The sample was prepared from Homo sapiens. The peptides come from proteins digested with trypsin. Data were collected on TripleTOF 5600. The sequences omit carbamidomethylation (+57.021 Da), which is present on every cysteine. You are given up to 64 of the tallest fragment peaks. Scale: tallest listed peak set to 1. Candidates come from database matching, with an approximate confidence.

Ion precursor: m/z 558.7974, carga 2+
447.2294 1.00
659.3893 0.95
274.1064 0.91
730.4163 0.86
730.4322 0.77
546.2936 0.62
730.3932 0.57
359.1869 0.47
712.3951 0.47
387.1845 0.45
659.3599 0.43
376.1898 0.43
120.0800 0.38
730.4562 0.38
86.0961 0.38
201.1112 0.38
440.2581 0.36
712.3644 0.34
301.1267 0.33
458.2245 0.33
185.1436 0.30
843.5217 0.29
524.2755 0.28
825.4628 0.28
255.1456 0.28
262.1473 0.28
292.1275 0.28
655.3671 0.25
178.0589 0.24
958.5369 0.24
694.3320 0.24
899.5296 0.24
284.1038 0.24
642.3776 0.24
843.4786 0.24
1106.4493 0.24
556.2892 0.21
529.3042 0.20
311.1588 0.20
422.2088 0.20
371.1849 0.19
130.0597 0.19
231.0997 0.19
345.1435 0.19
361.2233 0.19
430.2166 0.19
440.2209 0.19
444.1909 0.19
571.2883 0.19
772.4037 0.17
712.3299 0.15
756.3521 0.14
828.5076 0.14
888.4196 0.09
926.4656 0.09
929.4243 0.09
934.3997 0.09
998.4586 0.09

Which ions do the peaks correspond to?
86.0961 -> Imm-L/I; 262.1473 -> y2; 274.1064 -> b3; 376.1898 -> y4; 387.1845 -> b4; 440.2209 -> b5-H2O; 447.2294 -> y5; 458.2245 -> b5; 546.2936 -> y6; 659.3893 -> y7; 730.4163 -> y8; 958.5369 -> y10

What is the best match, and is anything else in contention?
SADIALVAGGSR
Estimated probability: 99%

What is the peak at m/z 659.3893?
m/z 659.3893 is y7: the last 7 residues (LVAGGSR), charge 1+.

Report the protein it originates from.
Large ribosomal subunit protein uL2m (MRPL2, Q5T653), residues 136 to 147.

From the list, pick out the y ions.
y2, y4, y5, y6, y7, y8 and y10.

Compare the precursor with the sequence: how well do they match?
Error in ppm: -11.8 (calculated m/z 558.8040).